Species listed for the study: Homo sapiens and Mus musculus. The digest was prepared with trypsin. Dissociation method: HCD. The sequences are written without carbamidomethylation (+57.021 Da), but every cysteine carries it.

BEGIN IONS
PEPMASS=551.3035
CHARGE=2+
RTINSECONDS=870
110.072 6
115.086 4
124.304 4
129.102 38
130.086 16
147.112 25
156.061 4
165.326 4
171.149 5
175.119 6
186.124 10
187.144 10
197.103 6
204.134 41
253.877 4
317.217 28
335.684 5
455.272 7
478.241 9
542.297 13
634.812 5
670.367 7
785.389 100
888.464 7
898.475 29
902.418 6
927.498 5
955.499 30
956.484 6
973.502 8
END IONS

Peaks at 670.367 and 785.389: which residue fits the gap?
It works out to 115.022, which fits aspartate (D) (residue mass 115.027).

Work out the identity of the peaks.
147.112,y1 +K
204.134,y2 +G
317.217,y3 +L
888.464,y8
455.272,b4
542.297,b5 +S
670.367,b6 +Q
335.684,b6 2+
785.389,b7 +D
898.475,b8 +L
955.499,b9 +G
129.102,y1-H2O
130.086,y1-NH3
186.124,y2-H2O
197.103,b2-NH3
927.498,a9

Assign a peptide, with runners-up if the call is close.
GRLQSQDLGK [very high]

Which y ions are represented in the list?
y1, y2, y3 and y8.

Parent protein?
Spectrin beta chain (Sptbn2, Q68FG2, Mus musculus), residues 552 to 561.